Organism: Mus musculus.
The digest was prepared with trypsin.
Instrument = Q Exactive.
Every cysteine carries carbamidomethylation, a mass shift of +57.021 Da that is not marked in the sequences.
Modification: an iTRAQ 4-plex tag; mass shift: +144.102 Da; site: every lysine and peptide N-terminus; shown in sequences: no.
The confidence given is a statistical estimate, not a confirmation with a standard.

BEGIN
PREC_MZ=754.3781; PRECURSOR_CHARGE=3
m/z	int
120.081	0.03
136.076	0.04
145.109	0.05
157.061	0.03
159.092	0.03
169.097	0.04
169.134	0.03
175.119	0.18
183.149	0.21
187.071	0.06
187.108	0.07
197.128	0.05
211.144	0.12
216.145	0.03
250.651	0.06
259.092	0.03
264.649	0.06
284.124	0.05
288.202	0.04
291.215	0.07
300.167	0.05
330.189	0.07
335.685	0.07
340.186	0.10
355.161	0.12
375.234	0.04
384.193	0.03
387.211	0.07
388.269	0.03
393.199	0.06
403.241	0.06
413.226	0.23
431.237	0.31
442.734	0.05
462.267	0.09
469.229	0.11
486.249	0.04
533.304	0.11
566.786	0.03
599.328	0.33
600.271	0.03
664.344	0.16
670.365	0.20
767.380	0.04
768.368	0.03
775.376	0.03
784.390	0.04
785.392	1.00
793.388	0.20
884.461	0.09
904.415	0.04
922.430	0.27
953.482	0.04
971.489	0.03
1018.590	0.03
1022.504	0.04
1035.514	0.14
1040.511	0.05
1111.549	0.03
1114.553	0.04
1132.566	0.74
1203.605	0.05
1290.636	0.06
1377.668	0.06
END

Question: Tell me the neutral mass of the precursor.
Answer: The m/z less the proton mass (1.00728), all multiplied by 3, is 2260.112 Da.

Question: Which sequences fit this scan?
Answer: ANTPAADVSSAPLEEMASSLR
Est. probability: 99%

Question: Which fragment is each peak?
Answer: cleaved tag at 145.109; PA internal at 169.097; y1 at 175.119; PL-28 internal at 183.149; AD internal at 187.071; VS internal at 187.108; PL internal at 211.144; b1 at 216.145; EE internal at 259.092; y2 at 288.202; b2 at 330.189; PLE internal at 340.186; PAAD internal at 355.161; y3 at 375.234; a3 at 403.241; b3-18 at 413.226; b3 at 431.237; y4 at 462.267; PLEE internal at 469.229; y5 at 533.304; y10^2+ at 566.786; b5 at 599.328; PLEEM internal at 600.271; y6 at 664.344; b6 at 670.365; b7-18 at 767.380; b7-17 at 768.368; y7-18 at 775.376; b7 at 785.392; y7 at 793.388; b8 at 884.461; y8-18 at 904.415; y8 at 922.430; b9-18 at 953.482; b9 at 971.489; y9 at 1035.514; b10-18 at 1040.511; b11-18 at 1111.549; y10-18 at 1114.553; y10 at 1132.566; y11 at 1203.605; y12 at 1290.636; y13 at 1377.668

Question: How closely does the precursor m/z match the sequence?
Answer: The calculated value is m/z 754.3782, and the resulting error is -0.1 ppm.

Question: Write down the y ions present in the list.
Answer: y1, y2, y3, y4, y5, y6, y7, y8, y9, y10, y11, y12 and y13.